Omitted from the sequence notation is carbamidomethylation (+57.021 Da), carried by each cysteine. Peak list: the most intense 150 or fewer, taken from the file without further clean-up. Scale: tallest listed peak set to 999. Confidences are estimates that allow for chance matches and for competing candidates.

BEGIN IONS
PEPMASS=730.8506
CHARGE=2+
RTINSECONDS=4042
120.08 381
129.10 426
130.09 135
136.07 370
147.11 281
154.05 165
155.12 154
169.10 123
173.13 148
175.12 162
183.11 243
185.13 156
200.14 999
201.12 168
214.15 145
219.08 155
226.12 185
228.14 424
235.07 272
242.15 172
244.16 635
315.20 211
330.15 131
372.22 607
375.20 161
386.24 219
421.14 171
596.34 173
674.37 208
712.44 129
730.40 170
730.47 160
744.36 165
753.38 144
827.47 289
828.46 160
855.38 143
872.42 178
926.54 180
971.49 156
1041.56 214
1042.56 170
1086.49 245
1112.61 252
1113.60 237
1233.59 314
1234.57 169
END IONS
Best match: NLFDVQENEPQK [0.99]
Molecular formula: C63H97N17O23 | Bond coverage: 7 of 11 | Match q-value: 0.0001 | Species: Rattus norvegicus
Fragment assignments: 120.08 = immonium F | 129.10 = y1-18 | 130.09 = y1-17 | 147.11 = y1 | 200.14 = a2 | 228.14 = b2 | 372.22 = y3 | 375.20 = b3 | 744.36 = y6 | 855.38 = y7-17 | 872.42 = y7 | 971.49 = y8 | 1086.49 = y9 | 1233.59 = y10

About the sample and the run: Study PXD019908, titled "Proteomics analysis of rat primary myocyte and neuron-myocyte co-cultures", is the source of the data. The biological source of the sample is Rattus norvegicus. The protein sample was treated with trypsin for digestion. The measurements were made on Q Exactive.